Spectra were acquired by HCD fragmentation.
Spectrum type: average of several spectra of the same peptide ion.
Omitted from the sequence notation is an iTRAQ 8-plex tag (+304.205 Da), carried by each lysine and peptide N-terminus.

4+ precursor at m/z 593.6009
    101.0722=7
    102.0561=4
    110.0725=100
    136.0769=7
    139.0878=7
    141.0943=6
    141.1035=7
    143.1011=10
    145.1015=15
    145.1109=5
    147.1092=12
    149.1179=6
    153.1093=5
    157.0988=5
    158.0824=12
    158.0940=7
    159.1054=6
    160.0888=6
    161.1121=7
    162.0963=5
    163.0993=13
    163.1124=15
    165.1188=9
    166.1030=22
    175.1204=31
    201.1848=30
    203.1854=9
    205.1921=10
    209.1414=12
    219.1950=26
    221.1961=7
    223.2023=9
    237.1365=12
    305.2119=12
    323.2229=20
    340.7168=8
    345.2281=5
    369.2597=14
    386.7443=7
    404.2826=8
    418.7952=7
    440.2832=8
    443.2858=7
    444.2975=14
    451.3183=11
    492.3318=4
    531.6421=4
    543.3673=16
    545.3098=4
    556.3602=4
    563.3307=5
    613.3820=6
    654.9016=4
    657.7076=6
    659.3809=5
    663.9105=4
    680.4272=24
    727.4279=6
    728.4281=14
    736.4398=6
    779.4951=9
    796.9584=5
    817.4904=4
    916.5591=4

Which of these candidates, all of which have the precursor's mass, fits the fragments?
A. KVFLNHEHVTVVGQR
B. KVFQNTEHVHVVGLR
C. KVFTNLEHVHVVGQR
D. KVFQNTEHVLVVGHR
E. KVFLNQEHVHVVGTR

B, namely KVFQNTEHVHVVGLR. Matching the b and y ions to the spectrum gives 5 for A, 17 for B, 4 for C, 14 for D and 5 for E.

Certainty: almost certain
Fragment ions:
110.0725	imm H
175.1204	y1
680.4272	y6
543.3673	y5
728.4281	b7²⁺
444.2975	y4
369.2597	b1²⁺
209.1414	internal-HV-CO
305.2119	tag ion
237.1365	internal-HV
779.4951	y7
340.7168	y6²⁺
158.0940	y1-NH3
418.7952	b2²⁺
101.0722	imm Q
613.3820	b5²⁺
157.0988	internal-VG
345.2281	y3
796.9584	b8²⁺
556.3602	b4²⁺
663.9105	b6²⁺
654.9016	b6-H2O²⁺
492.3318	b3²⁺
916.5591	y8
531.6421	b8³⁺
102.0561	imm E